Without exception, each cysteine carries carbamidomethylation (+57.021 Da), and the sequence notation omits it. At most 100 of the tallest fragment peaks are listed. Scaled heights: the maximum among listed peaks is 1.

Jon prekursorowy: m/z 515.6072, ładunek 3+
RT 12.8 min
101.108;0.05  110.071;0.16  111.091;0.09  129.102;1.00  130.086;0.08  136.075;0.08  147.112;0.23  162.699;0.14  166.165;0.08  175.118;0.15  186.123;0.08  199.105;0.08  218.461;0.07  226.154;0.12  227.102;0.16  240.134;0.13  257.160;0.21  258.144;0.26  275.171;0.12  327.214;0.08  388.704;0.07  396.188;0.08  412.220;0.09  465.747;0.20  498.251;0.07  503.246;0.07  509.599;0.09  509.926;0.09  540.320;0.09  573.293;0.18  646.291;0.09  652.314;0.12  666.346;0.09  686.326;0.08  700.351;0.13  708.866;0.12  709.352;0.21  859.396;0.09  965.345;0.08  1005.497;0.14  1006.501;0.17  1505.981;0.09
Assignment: KPEGKPDQKFDQK [99%]
PTMs: none | Molecular formula: C68H109N19O22 | Theoretical neutral mass: 1543.7995 Da | Precursor error: +0.2 ppm | Intensity explained: 54% | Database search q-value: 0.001 | Precursor neutral mass: 1543.800 Da | Order taken from the database: E3-G4, P6-D11
Annotation: 101.11 is a1; 129.10 is y1-H2O; 130.09 is y1-NH3; 147.11 is y1; 226.15 is b2; 257.16 is y2-H2O; 258.14 is y2-NH3; 275.17 is y2; 388.70 is y6-NH3(2+); 412.22 is b4; 503.25 is y8(2+); 509.60 is precursor-H2O(3+); 509.93 is precursor-NH3(3+); 540.32 is b5; 700.35 is y12-NH3(2+); 708.87 is y12(2+); 1005.50 is y8; 1006.50 is y8 13C

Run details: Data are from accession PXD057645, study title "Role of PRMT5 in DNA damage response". Organism: Homo sapiens. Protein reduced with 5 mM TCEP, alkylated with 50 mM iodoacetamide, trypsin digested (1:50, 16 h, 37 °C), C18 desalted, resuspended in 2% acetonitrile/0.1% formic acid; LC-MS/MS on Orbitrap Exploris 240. Sample conditions: treatment: untreated. Proteins were digested with trypsin. Fragmentation: HCD; instrument: Orbitrap Exploris 240.